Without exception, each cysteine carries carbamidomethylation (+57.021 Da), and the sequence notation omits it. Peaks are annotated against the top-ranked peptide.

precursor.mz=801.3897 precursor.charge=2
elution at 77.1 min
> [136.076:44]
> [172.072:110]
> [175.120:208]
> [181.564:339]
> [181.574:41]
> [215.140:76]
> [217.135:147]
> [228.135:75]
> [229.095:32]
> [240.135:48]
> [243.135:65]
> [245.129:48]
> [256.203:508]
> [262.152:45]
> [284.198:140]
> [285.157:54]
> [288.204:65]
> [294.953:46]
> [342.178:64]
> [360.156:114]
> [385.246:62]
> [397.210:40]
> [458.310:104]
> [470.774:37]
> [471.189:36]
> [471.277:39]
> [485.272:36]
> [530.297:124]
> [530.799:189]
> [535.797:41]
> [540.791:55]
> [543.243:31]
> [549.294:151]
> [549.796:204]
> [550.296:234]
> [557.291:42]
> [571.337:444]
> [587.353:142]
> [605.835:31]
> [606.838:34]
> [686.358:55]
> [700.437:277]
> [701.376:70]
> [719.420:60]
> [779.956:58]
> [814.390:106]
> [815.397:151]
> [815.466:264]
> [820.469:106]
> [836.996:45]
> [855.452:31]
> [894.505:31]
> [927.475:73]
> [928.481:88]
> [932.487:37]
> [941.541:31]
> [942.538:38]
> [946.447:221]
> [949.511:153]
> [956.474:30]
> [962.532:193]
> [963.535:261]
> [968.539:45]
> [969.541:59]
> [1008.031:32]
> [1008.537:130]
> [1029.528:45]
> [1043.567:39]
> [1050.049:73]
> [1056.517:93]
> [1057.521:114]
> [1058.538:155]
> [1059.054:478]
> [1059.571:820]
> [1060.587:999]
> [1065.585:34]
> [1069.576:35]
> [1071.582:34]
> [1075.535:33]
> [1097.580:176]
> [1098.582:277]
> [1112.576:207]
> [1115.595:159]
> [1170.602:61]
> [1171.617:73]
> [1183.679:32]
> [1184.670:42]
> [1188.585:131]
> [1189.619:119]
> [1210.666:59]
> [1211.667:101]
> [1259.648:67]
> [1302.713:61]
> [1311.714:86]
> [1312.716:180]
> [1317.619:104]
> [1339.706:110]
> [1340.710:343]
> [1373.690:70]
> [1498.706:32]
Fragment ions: 172.072: b2; 175.120: y1; 285.157: b3; 288.204: y2; 543.243: b5; 571.337: y4; 686.358: y5; 946.447: y7; 1188.585: y9; 1317.619: y10
Ranking: {"GNIEEIMEDPWIR": "probable"}
Modifications: none | Formula: C70H108N18O23S | Calculated monoisotopic mass: 1600.7555 Da | Mass error: +5.8 ppm | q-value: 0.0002 | Organism: Saccharomyces cerevisiae | Precursor neutral mass: 1600.765 Da | Order taken from the database: G1-N2, M7-E8, P10-W11
Likely co-fragmented peptide: INNFYETFGQVLR, 2+, precursor 800.91. Ions: 228.135: b2; 342.178: b3; 719.420: y6; 820.469: y7; 949.511: y8; 1112.576: y9; 1259.648: y10; 1373.690: y11

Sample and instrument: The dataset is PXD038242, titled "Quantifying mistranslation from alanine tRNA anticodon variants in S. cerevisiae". The sample originates from Saccharomyces cerevisiae. The digesting enzyme was trypsin. Fragment spectra were generated by HCD and measured on Orbitrap Eclipse.